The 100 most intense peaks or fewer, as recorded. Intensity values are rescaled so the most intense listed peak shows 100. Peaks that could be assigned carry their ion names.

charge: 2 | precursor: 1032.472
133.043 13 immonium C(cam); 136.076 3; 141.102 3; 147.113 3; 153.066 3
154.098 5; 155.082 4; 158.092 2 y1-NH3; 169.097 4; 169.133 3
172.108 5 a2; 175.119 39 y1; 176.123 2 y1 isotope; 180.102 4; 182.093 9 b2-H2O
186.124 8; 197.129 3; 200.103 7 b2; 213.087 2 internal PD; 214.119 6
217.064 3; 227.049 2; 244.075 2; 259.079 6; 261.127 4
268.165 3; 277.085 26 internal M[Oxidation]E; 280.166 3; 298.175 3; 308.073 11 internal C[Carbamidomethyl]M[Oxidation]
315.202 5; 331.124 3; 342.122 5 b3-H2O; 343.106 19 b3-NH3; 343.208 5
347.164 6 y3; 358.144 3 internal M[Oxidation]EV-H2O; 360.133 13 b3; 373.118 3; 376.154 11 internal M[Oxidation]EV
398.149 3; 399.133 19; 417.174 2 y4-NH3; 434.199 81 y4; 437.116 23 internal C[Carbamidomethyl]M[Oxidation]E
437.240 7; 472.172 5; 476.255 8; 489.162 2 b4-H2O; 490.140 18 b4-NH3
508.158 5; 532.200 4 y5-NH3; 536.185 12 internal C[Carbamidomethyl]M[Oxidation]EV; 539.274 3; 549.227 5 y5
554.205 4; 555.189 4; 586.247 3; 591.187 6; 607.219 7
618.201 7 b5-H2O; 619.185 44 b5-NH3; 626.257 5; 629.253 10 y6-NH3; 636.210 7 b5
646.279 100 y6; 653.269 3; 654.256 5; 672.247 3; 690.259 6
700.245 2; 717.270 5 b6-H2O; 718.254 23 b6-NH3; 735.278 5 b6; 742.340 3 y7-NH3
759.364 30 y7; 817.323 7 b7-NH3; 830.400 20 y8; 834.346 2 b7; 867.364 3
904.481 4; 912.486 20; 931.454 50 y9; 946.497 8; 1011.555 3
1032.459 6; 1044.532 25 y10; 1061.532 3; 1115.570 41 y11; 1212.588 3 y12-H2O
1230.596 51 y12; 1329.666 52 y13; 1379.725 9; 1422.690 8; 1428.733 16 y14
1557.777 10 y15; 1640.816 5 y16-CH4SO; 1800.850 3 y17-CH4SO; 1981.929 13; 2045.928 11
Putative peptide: QAC[Carbamidomethyl]M[Oxidation]EVVDAITALPDSGDR [99%]
Chemical formula: C83H138N24O33S2
Monoisotopic mass: 2062.9300 Da
Backbone bonds with an ion: 16 of 18
Observed mass: 2062.929 Da
Order not shown by the fragments: Q1-A2, G17-D18

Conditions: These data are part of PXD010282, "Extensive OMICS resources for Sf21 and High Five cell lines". Species in the dataset: Spodoptera frugiperda and Trichoplusia ni. Conditions of this sample: strain: Sf21; material: cells; extract: tryptic peptides, high pH reversed-phase prefractionated; method: MaxQuant Andromeda peak list, HCD FTMS. Digestion: trypsin. Where isotope peaks gave a fragment's charge, it was converted to its singly charged m/z.